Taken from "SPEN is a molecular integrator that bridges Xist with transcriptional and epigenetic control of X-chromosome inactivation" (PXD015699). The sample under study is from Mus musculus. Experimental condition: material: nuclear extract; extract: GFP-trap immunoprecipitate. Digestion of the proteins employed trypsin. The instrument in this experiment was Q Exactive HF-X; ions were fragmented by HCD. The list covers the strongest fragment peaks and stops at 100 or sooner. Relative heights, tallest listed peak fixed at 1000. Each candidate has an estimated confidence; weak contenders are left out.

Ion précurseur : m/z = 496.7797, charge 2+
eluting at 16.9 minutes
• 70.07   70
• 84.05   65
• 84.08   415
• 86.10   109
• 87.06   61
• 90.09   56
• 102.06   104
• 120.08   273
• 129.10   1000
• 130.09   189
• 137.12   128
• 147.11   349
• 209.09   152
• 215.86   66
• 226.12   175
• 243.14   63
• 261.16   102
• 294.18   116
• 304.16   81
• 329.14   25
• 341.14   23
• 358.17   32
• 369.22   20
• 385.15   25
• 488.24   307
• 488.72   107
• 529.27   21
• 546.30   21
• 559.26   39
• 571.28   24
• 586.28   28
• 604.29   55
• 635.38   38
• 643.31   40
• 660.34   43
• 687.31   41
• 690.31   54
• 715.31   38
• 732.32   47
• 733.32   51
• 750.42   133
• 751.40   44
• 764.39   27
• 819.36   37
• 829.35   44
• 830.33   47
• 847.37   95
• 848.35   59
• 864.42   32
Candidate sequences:
1. NKDNVKFK	confident, 99%
Theoretical neutral mass: 991.5451 Da | Explained intensity: 26% | Measured neutral mass: 991.545 Da
Annotation: 87.06 is a1, 120.08 is imm. F, 130.09 is y1-NH3, 147.11 is y1, 226.12 is b2-NH3, 243.14 is b2, 294.18 is y2, 329.14 is internal DNV, 341.14 is b3-NH3, 358.17 is b3, 571.28 is b5, 635.38 is y5
Likely co-fragmented peptide: EGFNRENK [z=2] - 546.30 is y4, 660.34 is y5, 733.32 is b6, 864.42 is y7